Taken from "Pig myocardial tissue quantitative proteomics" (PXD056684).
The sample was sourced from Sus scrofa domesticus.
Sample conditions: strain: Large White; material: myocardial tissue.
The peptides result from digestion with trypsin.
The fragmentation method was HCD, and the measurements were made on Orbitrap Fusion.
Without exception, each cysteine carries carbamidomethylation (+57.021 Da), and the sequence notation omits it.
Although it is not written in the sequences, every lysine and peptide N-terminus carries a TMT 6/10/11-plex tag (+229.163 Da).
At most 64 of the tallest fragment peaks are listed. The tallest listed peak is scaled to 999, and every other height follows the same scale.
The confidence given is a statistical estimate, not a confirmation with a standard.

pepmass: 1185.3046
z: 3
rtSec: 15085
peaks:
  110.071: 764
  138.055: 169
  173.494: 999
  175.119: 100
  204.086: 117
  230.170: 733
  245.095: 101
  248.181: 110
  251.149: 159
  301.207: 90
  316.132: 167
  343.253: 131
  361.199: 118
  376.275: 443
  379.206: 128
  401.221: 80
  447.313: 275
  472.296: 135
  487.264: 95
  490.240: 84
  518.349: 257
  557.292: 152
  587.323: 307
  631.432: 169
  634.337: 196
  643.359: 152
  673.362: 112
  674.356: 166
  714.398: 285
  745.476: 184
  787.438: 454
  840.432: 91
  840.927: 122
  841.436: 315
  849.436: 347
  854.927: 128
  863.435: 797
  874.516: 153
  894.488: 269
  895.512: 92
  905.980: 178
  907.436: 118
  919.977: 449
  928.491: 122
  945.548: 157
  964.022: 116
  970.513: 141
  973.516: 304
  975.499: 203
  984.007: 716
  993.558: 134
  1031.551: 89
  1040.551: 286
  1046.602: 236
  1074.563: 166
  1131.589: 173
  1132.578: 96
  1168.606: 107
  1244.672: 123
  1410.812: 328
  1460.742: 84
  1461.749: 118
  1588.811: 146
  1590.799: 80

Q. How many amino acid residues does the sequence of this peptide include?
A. 28 residues.

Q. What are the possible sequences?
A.
1. LEDSLWTGLTDQHIQIPM[+15.9949]AITAENLAAK (99%)

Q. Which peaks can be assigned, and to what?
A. 376.275 = y(1), 447.313 = y(2), 518.349 = y(3), 631.432 = y(4), 745.476 = y(5), 874.516 = y(6), 945.548 = y(7), 1046.602 = y(8), 343.253 = b(1), 472.296 = b(2), 587.323 = b(3), 674.356 = b(4), 787.438 = b(5), 973.516 = b(6), 1074.563 = b(7), 1131.589 = b(8), 1244.672 = b(9), 1460.742 = b(11), 1588.811 = b(12), 863.435 = b(13)++, 919.977 = b(14)++, 984.007 = b(15)++, 1040.551 = b(16)++, 1410.812 = y(12)-CH4SO, 854.927 = b(13)-NH3++, 975.499 = b(15)-NH3++, 1031.551 = b(16)-H2O++, 245.095 = internal PM[+15.9949], 251.149 = internal HI, 316.132 = internal PM[+15.9949]A, 379.206 = internal QHI, 401.221 = internal LWT, 110.071 = imm(H), 230.170 = tag ion, 1461.749 = b(11) M+1

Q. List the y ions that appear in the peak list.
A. y1, y2, y3, y4, y5, y6, y7 and y8.